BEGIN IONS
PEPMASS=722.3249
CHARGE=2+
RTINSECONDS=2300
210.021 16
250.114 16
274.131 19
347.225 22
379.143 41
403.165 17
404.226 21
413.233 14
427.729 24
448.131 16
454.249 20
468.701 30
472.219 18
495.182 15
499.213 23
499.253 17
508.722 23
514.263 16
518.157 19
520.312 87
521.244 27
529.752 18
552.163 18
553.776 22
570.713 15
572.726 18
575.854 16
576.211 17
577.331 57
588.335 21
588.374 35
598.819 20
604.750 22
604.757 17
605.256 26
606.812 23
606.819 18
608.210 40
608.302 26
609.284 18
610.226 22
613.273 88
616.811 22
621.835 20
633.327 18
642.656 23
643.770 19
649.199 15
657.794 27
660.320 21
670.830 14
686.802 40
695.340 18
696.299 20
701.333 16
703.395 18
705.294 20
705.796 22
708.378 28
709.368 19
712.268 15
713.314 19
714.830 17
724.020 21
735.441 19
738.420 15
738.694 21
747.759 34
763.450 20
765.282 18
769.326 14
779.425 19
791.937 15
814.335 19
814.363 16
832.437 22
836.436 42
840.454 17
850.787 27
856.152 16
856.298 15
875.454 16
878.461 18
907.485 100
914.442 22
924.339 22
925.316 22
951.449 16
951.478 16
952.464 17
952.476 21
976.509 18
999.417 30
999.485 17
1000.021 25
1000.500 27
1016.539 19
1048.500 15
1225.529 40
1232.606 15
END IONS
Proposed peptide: AFC[+57.0215]NDQMGPYLK, 99%
Elemental formula: C63H94N16O19S2
Calculated monoisotopic mass: 1442.6323 Da
Precursor error: +2.1 ppm
Explained intensity: 23%
Cleavages seen: 8 of 11
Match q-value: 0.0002
Organism: Candidatus Lokiarchaeum
Order not shown by the fragments: P9-K12
Assignments: b3 (379.143), y4 (520.312), y5 (577.331), y10-NH3++ (604.757), b5 (608.210), y10++ (613.273), y11++ (686.802), y6 (708.378), precursor-H2O++ (713.314), y7 (836.436), b8 (924.339), y8 (951.449), y10 (1225.529)

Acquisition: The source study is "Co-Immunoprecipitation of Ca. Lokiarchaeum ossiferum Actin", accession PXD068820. Sampled organism(s): Candidatus Lokiarchaeum ossiferum. The sample: material: formaldehyde-crosslinked cell lysate; treatment: anti-Lokiactin antibody pull-down; extract: immunoprecipitation, on-bead digest. Protein cleavage by trypsin. What were the spectra measured on? timsTOF HT.